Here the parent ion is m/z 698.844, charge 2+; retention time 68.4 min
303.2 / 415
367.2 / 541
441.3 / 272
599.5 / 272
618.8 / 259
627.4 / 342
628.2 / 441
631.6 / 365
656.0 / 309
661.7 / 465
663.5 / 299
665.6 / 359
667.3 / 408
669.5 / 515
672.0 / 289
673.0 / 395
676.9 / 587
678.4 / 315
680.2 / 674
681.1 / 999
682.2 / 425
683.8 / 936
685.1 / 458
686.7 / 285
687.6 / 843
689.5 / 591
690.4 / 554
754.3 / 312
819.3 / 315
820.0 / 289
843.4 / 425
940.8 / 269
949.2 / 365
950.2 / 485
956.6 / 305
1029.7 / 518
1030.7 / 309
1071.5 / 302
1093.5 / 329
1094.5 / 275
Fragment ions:
- 441.3: b4
- 685.1: y6
- 843.4: y8
- 956.6: y9
- 1071.5: y10
Peptide call: VLLDISADSTFES
Conf.: 90%
Modified residues: none
Chemical formula: C61H97N13O24
Intensity explained: 10%
Cleavages seen: 4 of 12
Protein match: Large ribosomal subunit protein mL46 (Tb07.26A24.460, Q57X87)
Position in protein: 284-296

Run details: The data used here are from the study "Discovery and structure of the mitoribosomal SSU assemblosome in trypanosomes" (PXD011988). Sample: Trypanosoma brucei brucei TREU927. Recorded for this sample: strain: TREU927; material: affinity-purified mitoribosomal small subunit assembly intermediate. The digesting enzyme was trypsin. The experiment used LTQ Orbitrap Elite as its mass spectrometer. Fragments were measured at unit resolution, so match them within 0.5 m/z.